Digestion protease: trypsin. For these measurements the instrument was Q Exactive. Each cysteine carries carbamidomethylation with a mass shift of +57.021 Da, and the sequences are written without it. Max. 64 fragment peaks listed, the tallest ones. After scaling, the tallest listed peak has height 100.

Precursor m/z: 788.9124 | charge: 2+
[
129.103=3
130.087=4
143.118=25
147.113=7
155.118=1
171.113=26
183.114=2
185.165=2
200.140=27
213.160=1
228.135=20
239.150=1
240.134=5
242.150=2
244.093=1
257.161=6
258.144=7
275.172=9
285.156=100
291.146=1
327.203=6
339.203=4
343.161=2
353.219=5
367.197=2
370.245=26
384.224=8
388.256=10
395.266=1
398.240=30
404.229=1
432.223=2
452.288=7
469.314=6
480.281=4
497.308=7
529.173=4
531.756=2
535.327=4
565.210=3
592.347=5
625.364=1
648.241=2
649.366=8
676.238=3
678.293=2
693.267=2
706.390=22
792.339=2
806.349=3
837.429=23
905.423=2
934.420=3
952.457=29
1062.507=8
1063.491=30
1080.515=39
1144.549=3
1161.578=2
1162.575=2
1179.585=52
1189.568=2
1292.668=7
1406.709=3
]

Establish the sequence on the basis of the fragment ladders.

Precursor m/z = 788.9124, charge = 2+, neutral mass = 1575.810 Da.

Beginning at water plus a proton (19.018), read the y ions from the C-terminus:
y1 147.113: +128.095 = K
y2 275.172: +128.059 = Q
y3 388.256: +113.084 = L/I
y4 535.327: +147.071 = F
y5 592.347: +57.020 = G
y6 649.366: +57.019 = G
y7 706.390: +57.024 = G
y8 837.429: +131.039 = M
y9 952.457: +115.028 = D
y10 1080.515: +128.058 = Q
y11 1179.585: +99.070 = V
y12 1292.668: +113.083 = L/I
y13 1406.709: +114.041 = N
Delta mass, final y ion to intact peptide (MH+): 170.11 = maybe A + V, or G + L/I; order not shown

b series | from N-terminus | start H+ (1.007):
b2 171.113: +170.106 = maybe A + V, or G + L/I; order not shown
b3 285.156: +114.043 = N
b4 398.240: +113.084 = L/I
b5 497.308: +99.068 = V
b6 625.364: +128.056 = Q
b 1189.568: +564.204 = a gap, not read here
Gap between the last b ion and the whole peptide (MH+, less water): 369.24 = a gap, not read here

These steps get as far as [170.106 Da]NLVQDMGGGFLQK, leaving the gaps open. Each L may be isoleucine.

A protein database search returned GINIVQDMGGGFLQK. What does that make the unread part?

170.106 = GI (calculated 170.106)
The peptide's calculated mass is 1575.808 Da.

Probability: 0.99
Fragment ions: 129.103 y1-H2O+, 130.087 y1-NH3+, 143.118 a2+, 147.113 y1+, 171.113 b2+, 185.165 IV-CO internal, 200.140 IN-CO internal, 213.160 IV internal, 228.135 IN internal, 242.150 LQ internal, 244.093 QD internal, 257.161 a3+, 258.144 y2-NH3+, 275.172 y2+, 285.156 b3+, 327.203 NIV internal, 343.161 VQD internal, 370.245 y3-H2O+, 388.256 y3+, 398.240 b4+, 469.314 a5+, 480.281 b5-NH3+, 497.308 b5+, 531.756 y10-H2O++, 535.327 y4+, 592.347 y5+, 625.364 b6+, 649.366 y6+, 706.390 y7+, 837.429 y8+, 952.457 y9+, 1062.507 y10-H2O+, 1063.491 y10-NH3+, 1080.515 y10+, 1161.578 y11-H2O+, 1162.575 y11-H2O+ M+1, 1179.585 y11+, 1189.568 b12+, 1292.668 y12+, 1406.709 y13+